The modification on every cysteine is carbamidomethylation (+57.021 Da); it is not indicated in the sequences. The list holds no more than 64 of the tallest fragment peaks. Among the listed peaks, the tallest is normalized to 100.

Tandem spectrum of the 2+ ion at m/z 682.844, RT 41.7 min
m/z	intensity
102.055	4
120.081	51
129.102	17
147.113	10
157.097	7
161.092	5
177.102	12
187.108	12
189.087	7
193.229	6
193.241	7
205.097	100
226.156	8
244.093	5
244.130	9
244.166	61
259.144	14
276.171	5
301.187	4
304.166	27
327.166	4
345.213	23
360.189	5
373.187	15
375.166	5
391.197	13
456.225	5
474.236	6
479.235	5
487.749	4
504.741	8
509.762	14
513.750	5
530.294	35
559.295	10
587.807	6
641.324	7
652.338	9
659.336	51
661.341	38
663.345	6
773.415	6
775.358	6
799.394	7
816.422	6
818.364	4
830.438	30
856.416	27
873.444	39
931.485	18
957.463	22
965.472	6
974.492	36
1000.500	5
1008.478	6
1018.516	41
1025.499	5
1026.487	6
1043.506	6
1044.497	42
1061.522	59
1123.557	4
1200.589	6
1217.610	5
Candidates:
  FGVSTGR[Deamidated]EGQTPK, probability 0.99
Modified residues: citrullination on R7
Elemental formula: C58H93N17O21
Calculated monoisotopic mass: 1363.6732 Da
Matched intensity: 73%
Cleavages seen: 11 of 12
Measured neutral mass: 1363.673 Da
Peak identities: 147.113 y1+; 244.166 y2+; 345.213 y3+; 530.294 y5+; 659.336 y6+; 816.422 y7+; 873.444 y8+; 974.492 y9+; 487.749 y9++; 1061.522 y10+; 1217.610 y12+; 205.097 b2+; 304.166 b3+; 391.197 b4+; 129.102 y1-H2O+; 226.156 y2-H2O+; 641.324 y6-H2O+; 799.394 y7-NH3+; 856.416 y8-NH3+; 957.463 y9-NH3+; 479.235 y9-NH3++; 1043.506 y10-H2O+; 1044.497 y10-NH3+; 1200.589 y12-NH3+; 373.187 b4-H2O+; 474.236 b5-H2O+; 818.364 b8-NH3+; 177.102 a2+; 276.171 a3+; 157.097 internal GV; 161.092 internal ST-CO; 187.108 internal VS; 189.087 internal ST; 244.130 internal GVS; 327.166 internal QTP; 102.055 imm(E); 120.081 imm(F)

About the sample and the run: The material is from Homo sapiens. Experimental condition: material: saliva; clinical group: healthy; fraction: 6. Digestion was done with trypsin. Dissociation method: HCD.